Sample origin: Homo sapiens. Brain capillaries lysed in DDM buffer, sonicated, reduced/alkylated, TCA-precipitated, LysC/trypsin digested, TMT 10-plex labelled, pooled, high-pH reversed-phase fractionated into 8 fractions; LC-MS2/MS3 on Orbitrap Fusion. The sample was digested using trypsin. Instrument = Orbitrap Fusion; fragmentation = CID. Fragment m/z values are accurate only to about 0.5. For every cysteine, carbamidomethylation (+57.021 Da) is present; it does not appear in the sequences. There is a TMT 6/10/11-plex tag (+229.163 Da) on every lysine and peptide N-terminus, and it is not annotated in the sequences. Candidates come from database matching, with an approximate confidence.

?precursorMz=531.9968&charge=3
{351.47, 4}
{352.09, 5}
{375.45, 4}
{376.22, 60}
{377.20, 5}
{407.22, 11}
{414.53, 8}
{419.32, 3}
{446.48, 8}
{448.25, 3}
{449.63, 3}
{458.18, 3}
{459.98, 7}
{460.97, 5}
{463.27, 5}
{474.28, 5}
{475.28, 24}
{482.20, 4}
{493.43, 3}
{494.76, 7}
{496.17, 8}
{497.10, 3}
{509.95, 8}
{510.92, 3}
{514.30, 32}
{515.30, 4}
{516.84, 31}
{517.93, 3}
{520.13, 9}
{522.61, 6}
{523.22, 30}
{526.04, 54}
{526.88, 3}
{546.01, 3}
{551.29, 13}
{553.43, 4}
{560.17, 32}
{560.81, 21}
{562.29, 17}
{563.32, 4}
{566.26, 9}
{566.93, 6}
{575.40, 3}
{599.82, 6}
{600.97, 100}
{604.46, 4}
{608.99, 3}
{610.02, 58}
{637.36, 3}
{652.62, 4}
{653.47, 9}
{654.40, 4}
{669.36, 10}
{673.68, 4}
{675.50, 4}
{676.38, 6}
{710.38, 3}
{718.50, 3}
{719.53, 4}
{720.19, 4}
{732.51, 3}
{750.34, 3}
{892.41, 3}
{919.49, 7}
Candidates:
* YALVWGLSVK (99%)
Elemental formula: C72[13C]8H126N14[15N]2O17; Calculated monoisotopic mass: 1592.9696 Da; Mass error: -0.6 ppm; Bonds covered: 7 of 9; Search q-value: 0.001; Precursor neutral mass: 1592.969 Da; Residues whose order the peaks leave open: Y1-A2, L3-V4
Ions assigned: y1 at 376.22, y1 M+1 at 377.20, y2 at 475.28, b7++ at 516.84, p-H2O+++ at 526.04, b8-H2O++ at 551.29, b8++ at 560.17, y3 at 562.29, y3 M+1 at 563.32, y8++ at 566.26, b9-H2O++ or y9++ at 600.97, b9++ at 610.02, y4 at 675.50, b4 at 676.38, y5 at 732.51, b6 at 919.49